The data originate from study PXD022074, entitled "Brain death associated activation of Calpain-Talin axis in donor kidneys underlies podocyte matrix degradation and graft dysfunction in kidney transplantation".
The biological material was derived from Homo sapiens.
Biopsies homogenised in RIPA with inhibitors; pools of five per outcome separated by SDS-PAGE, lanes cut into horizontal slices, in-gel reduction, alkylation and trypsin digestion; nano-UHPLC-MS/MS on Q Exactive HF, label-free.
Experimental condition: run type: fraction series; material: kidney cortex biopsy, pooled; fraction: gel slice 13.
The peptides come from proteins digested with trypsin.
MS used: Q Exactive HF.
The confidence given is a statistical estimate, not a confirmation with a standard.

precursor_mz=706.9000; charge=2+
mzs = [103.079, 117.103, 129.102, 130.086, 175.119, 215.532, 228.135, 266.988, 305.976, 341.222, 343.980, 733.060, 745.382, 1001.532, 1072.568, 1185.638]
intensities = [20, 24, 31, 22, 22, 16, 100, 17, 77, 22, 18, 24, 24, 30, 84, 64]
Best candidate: VQLAQKEQELAR, probability 90%
Mods: none
Monoisotopic mass: 1411.7783 Da
Intensity explained: 58%
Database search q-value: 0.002
Taxon: Homo sapiens
Marked peaks:
175.119	y1
228.135	b2
341.222	b3
745.382	y6
1001.532	y8
1072.568	y9
1185.638	y10